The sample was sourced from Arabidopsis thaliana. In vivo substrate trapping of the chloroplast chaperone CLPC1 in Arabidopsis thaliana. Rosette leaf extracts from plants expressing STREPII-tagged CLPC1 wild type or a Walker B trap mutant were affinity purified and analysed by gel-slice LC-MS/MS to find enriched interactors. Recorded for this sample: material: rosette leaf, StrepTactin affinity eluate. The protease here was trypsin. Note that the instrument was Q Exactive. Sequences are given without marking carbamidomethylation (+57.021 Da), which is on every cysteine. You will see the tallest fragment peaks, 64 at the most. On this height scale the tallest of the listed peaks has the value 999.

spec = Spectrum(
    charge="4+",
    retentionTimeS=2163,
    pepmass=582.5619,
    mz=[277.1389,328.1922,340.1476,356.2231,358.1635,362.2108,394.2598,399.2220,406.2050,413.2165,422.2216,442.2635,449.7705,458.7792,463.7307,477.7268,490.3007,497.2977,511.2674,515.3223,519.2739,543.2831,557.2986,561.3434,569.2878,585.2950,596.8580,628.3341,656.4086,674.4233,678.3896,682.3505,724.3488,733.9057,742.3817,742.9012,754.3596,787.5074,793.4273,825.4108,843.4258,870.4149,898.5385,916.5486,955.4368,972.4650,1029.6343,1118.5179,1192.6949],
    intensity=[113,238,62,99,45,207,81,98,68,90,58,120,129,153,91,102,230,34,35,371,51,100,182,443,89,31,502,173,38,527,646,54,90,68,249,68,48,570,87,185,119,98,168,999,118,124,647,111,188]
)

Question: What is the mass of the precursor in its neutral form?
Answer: 2326.218 Da, the result of (m/z minus 1.00728) times 4.

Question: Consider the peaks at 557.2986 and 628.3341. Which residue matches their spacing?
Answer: The spacing comes out at 71.0355. That corresponds to alanine (A), residue mass 71.0371.

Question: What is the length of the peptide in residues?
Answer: 21 amino acid residues.

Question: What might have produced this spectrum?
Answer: AKELDANTEYYIELLAKGTGK
Est. probability: 99%

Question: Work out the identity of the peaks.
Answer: 362.2108 -> y4 | 490.3007 -> y5 | 561.3434 -> y6 | 674.4233 -> y7 | 787.5074 -> y8 | 394.2598 -> y8^2+ | 916.5486 -> y9 | 458.7792 -> y9^2+ | 1029.6343 -> y10 | 515.3223 -> y10^2+ | 1192.6949 -> y11 | 596.8580 -> y11^2+ | 678.3896 -> y12^2+ | 742.9012 -> y13^2+ | 793.4273 -> y14^2+ | 442.2635 -> b4 | 557.2986 -> b5 | 628.3341 -> b6 | 742.3817 -> b7 | 843.4258 -> b8 | 422.2216 -> b8^2+ | 972.4650 -> b9 | 656.4086 -> y7-H2O | 898.5385 -> y9-H2O | 449.7705 -> y9-H2O^2+ | 733.9057 -> y13-H2O^2+ | 724.3488 -> b7-H2O | 825.4108 -> b8-H2O | 413.2165 -> b8-H2O^2+ | 955.4368 -> b9-NH3 | 477.7268 -> b9-H2O^2+ | 1118.5179 -> b10-NH3 | 356.2231 -> int IEL | 358.1635 -> int ELD